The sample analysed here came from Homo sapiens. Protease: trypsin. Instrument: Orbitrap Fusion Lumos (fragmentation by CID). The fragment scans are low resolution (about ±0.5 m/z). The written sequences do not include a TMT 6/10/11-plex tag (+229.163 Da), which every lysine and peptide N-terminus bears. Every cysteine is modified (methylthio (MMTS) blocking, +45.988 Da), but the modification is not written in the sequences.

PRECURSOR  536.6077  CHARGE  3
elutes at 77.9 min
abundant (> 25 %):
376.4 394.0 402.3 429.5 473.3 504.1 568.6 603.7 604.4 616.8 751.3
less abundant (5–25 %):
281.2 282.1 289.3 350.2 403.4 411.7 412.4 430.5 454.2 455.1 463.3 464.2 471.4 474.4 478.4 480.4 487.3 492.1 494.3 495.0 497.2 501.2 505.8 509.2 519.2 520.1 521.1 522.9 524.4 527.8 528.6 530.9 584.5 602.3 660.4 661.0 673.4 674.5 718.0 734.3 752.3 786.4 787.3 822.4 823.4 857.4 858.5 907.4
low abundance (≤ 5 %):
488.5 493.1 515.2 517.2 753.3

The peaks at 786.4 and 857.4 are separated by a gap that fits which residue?
With a residue mass of 71.0, alanine (A) matches the gap of 71.0.

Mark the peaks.
289.3 y2 +NR; 402.3 y3 +I; 473.3 y4 +A; 602.3 y5 +E; 751.3 y6 +C; 376.4 y6^2+; 822.4 y7 +A; 411.7 y7^2+; 497.2 y9^2+ +GL; 517.2 b3 +ADT; 673.4 b5 +VG; 786.4 b6 +L; 394.0 b6^2+; 857.4 b7 +A; 429.5 b7^2+; 504.1 b8^2+ +C; 568.6 b9^2+ +E; 603.7 b10^2+ +A; 660.4 b11^2+ +I; 403.4 y3 13C; 474.4 y4 13C; 674.5 b5 13C; 752.3 y6 13C; 787.3 b6 13C; 858.5 b7 13C

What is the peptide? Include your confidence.
ADTVGLACEAINR (99%)

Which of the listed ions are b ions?
b3, b5, b6, b7, b8, b9, b10 and b11.

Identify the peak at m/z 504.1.
m/z 504.1 is labelled b8^2+, which refers to the first 8 residues (ADTVGLAC), charge 2+.